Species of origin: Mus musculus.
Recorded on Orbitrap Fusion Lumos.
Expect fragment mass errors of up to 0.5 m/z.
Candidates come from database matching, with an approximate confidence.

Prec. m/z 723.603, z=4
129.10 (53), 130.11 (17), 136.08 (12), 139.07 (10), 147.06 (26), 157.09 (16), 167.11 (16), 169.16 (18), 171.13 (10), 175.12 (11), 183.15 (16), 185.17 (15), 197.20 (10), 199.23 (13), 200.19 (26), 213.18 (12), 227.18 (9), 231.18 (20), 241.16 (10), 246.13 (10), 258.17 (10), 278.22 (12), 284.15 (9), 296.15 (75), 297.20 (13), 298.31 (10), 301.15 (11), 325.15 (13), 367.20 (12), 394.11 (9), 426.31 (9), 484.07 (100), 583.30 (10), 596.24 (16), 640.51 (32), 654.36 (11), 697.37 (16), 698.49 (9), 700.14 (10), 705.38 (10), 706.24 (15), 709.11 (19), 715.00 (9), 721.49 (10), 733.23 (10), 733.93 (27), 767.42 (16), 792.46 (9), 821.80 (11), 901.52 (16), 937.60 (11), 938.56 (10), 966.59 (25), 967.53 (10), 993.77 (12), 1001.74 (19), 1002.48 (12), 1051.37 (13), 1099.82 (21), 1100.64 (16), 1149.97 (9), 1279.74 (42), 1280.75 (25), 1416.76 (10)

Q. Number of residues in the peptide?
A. It has 25 residues.

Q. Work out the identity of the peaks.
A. 129.10 y1-H2O; 147.06 y1; 167.11 b2-H3PO4; 246.13 y2; 296.15 b3-H3PO4; 367.20 b4-H3PO4; 394.11 b3; 484.07 y8^2+; 583.30 y5-NH3; 596.24 b6-H3PO4; 640.51 y11^2+; 697.37 y6; 698.49 y6 13C; 709.11 y12^2+; 792.46 b8-H3PO4; 937.60 y16^2+; 966.59 y8; 967.53 y8 13C; 1001.74 y17^2+; 1051.37 y18^2+; 1099.82 y19^2+; 1149.97 y20^2+; 1279.74 y11; 1280.75 y11 13C; 1416.76 y12

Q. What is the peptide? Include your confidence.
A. S(ph)PEAQTPVQEEAKHPTDIRPPEQVK
Reliability: firm

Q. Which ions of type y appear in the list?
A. y1, y2, y6, y8, y11, y12, y16, y17, y18, y19 and y20.

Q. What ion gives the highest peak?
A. m/z 484.07: y8^2+, the last 8 residues (IRPPEQVK), charge 2+.

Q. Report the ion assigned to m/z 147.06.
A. m/z: 147.06 | Ion: y1 | Description: the last residue (K), charge 1+

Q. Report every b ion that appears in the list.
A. b3.